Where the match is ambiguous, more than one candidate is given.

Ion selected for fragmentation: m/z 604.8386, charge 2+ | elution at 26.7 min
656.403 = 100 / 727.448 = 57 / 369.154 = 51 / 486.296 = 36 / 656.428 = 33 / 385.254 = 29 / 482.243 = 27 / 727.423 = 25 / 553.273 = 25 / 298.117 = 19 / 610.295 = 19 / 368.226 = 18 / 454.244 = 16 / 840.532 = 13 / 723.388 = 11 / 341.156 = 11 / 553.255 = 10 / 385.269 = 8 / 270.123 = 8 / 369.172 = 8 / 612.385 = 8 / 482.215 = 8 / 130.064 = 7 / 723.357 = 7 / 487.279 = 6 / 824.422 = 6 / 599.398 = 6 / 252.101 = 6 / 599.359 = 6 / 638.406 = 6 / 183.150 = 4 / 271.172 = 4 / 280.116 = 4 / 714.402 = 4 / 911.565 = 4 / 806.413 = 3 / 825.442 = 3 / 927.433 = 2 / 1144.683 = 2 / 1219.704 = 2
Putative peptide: [Gln->pyro-Glu]-QWALAGLTPLR
Assignment confidence: 99%
Monoisotopic mass: 1207.6713 Da
Mass error: -7.2 ppm
Explained intensity: 75%
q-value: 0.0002
Residues whose order the peaks leave open: Q1-W2, P9-R11
Peak labels:
656.403 = 100 (y6) / 727.448 = 57 (y7) / 369.154 = 51 (b3) / 486.296 = 36 (y4) / 656.428 = 33 (unknown) / 385.254 = 29 (y3) / 482.243 = 27 (b4) / 727.423 = 25 (unknown) / 553.273 = 25 (b5) / 298.117 = 19 (b2) / 610.295 = 19 (b6) / 368.226 = 18 (y3-17) / 454.244 = 16 (a4) / 840.532 = 13 (y8) / 723.388 = 11 (b7) / 341.156 = 11 (a3) / 553.255 = 10 (unknown) / 385.269 = 8 (unknown) / 270.123 = 8 (a2) / 369.172 = 8 (unknown) / 612.385 = 8 (unknown) / 482.215 = 8 (unknown) / 130.064 = 7 (unknown) / 723.357 = 7 (unknown) / 487.279 = 6 (unknown) / 824.422 = 6 (b8) / 599.398 = 6 (y5) / 252.101 = 6 (unknown) / 599.359 = 6 (unknown) / 638.406 = 6 (y6-18) / 183.150 = 4 (unknown) / 271.172 = 4 (y2-17) / 280.116 = 4 (unknown) / 714.402 = 4 (unknown) / 911.565 = 4 (y9) / 806.413 = 3 (b8-18) / 825.442 = 3 (unknown) / 927.433 = 2 (unknown) / 1144.683 = 2 (unknown) / 1219.704 = 2 (unknown)

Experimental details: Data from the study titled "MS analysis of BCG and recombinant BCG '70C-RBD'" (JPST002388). Digestion: trypsin. Measurements were performed with TripleTOF 5600 as the instrument.